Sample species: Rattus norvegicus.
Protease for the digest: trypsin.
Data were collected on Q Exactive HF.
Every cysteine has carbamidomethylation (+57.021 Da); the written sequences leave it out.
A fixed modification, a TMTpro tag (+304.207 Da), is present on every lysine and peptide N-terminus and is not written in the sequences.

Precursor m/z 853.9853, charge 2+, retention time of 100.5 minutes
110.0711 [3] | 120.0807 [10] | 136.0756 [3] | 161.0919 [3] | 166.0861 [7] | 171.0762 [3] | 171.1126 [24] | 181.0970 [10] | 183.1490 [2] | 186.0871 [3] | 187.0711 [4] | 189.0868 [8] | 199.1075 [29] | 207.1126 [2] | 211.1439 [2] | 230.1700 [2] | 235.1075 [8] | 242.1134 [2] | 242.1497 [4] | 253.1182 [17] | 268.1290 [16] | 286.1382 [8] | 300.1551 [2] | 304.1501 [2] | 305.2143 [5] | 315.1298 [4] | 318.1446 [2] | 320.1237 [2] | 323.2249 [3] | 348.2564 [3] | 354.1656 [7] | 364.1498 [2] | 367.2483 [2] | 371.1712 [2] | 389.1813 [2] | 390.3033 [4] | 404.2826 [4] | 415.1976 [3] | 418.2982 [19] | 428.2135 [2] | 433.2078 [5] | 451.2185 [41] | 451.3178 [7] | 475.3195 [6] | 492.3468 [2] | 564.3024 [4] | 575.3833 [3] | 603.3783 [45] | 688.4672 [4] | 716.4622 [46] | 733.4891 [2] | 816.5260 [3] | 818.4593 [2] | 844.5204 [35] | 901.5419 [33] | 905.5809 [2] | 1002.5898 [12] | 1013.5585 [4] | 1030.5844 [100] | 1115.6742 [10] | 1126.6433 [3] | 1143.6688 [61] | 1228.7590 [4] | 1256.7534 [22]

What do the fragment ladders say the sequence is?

The precursor at m/z 853.9853 with charge 2+ has a neutral mass of 1705.956 Da.

The y series is read from the C-terminus and starts from water plus a proton (19.018):
y1 166.0861: +147.0683 = F
y2 253.1182: +87.0321 = S
y3 354.1656: +101.0474 = T
y4 451.2185: +97.0529 = P
y5 564.3024: +113.0839 = L/I
From the last y ion to the intact peptide (MH+): 1142.66 = a stretch of undetermined residues

The b ladder begins at 1.007 (a proton) and is read from the N-terminus:
b1 418.2982: +417.2909 = L/I with the terminal +304.21
b2 475.3195: +57.0213 = G
b3 603.3783: +128.0588 = Q
b4 716.4622: +113.0839 = L/I
b5 844.5204: +128.0582 = Q
b6 901.5419: +57.0215 = G
b7 1030.5844: +129.0425 = E
b8 1143.6688: +113.0844 = L/I
b9 1256.7534: +113.0846 = L/I

Assigned peptide IGQLQGEIIPTSF, theoretical mass 1705.958 Da. The ladders do not distinguish L from I.

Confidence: 99%
Peak annotations:
120.0807 F immonium
161.0919 TS-CO internal
166.0861 y1
171.0762 TS-H2O internal
171.1126 PT-CO internal
181.0970 PT-H2O internal
183.1490 IP-CO internal
186.0871 GQ internal
187.0711 GE internal
189.0868 TS internal
199.1075 PT internal
211.1439 IP internal
235.1075 y2-H2O
242.1497 QL internal
253.1182 y2
268.1290 PTS-H2O internal
286.1382 PTS internal
300.1551 GEI internal
305.2143 tag ion
315.1298 QGE internal
354.1656 y3
390.3033 a1
418.2982 b1
428.2135 LQGE internal
433.2078 y4-H2O
451.2185 y4
475.3195 b2
564.3024 y5
575.3833 a3
603.3783 b3
688.4672 a4
716.4622 b4
816.5260 a5
844.5204 b5
901.5419 b6
1002.5898 a7
1013.5585 b7-NH3
1030.5844 b7
1115.6742 a8
1126.6433 b8-NH3
1143.6688 b8
1228.7590 a9
1256.7534 b9